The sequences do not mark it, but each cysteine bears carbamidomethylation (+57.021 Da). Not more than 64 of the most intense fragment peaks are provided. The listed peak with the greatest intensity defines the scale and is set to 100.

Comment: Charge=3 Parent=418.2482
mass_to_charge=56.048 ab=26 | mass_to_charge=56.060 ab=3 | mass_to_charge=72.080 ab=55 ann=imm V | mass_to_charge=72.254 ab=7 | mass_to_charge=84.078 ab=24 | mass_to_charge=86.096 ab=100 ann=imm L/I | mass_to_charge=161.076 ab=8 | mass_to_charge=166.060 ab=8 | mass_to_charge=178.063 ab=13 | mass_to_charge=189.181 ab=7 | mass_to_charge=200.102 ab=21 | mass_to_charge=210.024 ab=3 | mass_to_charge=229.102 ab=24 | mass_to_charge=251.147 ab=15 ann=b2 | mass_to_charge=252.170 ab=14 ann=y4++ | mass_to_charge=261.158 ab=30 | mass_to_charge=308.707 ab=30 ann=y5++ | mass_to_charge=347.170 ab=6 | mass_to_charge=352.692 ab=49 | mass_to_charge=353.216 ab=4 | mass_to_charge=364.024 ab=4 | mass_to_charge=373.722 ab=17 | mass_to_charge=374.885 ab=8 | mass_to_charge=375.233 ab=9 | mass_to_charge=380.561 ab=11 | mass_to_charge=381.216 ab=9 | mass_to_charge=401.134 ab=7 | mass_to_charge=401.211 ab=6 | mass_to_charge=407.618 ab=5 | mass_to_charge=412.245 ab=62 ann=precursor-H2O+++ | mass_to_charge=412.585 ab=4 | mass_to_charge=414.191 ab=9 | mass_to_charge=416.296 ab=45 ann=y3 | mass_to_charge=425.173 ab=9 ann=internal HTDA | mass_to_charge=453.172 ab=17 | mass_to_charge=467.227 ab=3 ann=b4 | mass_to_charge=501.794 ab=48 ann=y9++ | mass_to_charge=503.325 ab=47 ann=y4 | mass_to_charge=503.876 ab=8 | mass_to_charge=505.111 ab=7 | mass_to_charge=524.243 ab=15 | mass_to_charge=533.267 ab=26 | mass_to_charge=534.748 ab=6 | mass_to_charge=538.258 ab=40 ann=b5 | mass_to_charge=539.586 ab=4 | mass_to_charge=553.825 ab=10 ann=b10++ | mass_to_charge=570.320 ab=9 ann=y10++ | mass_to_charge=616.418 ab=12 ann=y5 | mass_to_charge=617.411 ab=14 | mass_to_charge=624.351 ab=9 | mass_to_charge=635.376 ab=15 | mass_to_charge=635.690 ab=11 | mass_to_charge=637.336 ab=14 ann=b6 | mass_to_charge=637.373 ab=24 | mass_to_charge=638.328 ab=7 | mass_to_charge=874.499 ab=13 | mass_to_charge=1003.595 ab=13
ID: IHTDAVLSLRK
Chance of being right: 98%
Other contenders: -
Chemical formula: C55H97N17O16
Calculated monoisotopic mass: 1251.7299 Da
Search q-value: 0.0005
Measured neutral mass: 1251.723 Da

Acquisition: The protease used was trypsin. These are CID spectra.